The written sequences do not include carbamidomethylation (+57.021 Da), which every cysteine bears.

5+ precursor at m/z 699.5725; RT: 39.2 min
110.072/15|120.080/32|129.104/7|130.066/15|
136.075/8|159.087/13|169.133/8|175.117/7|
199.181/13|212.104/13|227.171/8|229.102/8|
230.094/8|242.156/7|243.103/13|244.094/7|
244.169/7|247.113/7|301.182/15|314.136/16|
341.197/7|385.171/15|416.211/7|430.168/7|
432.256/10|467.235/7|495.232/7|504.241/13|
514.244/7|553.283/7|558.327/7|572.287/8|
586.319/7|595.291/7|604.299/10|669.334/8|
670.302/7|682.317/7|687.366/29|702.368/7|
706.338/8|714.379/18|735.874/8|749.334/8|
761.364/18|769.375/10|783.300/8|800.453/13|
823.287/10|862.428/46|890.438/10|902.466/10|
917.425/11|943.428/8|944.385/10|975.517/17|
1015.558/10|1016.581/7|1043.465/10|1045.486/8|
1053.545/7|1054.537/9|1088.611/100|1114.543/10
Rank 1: ILTIYRVNDPRYWTWIHITDHITAVDGPK (good)
Molecular formula: C163H245N43O43
Monoisotopic mass: 3492.8306 Da
Share of listed intensity explained: 31%
Bonds covered: 10 of 28
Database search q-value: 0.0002
Organism: Cucumis melo
Observed mass: 3492.826 Da
Residues the ladder does not order: T3-D9, P10-W13, T14-I16, H17-H21, A24-V25, P28-K29
Marked peaks:
110.072/15 = H immonium|120.080/32 = ?|129.104/7 = y1-H2O|130.066/15 = ?|
136.075/8 = Y immonium|159.087/13 = ?|169.133/8 = ?|175.117/7 = ?|
199.181/13 = a2|212.104/13 = ?|227.171/8 = b2|229.102/8 = ?|
230.094/8 = ?|242.156/7 = ?|243.103/13 = ?|244.094/7 = ?|
244.169/7 = y2|247.113/7 = ?|301.182/15 = y3|314.136/16 = ?|
341.197/7 = ?|385.171/15 = ?|416.211/7 = y4|430.168/7 = ?|
432.256/10 = ?|467.235/7 = ?|495.232/7 = ?|504.241/13 = ?|
514.244/7 = ?|553.283/7 = ?|558.327/7 = ?|572.287/8 = ?|
586.319/7 = y6|595.291/7 = ?|604.299/10 = ?|669.334/8 = ?|
670.302/7 = ?|682.317/7 = ?|687.366/29 = y7|702.368/7 = y13^2|
706.338/8 = ?|714.379/18 = ?|735.874/8 = ?|749.334/8 = ?|
761.364/18 = ?|769.375/10 = ?|783.300/8 = ?|800.453/13 = y8|
823.287/10 = ?|862.428/46 = ?|890.438/10 = ?|902.466/10 = y16^2|
917.425/11 = ?|943.428/8 = ?|944.385/10 = ?|975.517/17 = ?|
1015.558/10 = ?|1016.581/7 = ?|1043.465/10 = ?|1045.486/8 = ?|
1053.545/7 = ?|1054.537/9 = ?|1088.611/100 = b9|1114.543/10 = ?

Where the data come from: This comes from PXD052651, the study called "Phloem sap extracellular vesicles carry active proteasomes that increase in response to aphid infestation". Taxonomy: Cucumis melo var. momordica. The study characterises the proteome of extracellular vesicles isolated from melon phloem sap and asks how it changes in response to aphid infestation. Vesicle samples from aphid-infested and non-infested plants were analysed; each run holds two pooled samples, with two runs per condition. Phloem sap EVs purified, processed by automated SP3 on carboxylate magnetic beads, trypsin digested; nanoLC C18 60 min gradient on TripleTOF 6600plus, data-dependent acquisition. The sample: material: phloem sap extracellular vesicles. Peptides were produced with trypsin as the protease. Measurements were performed with TripleTOF 5600 as the instrument.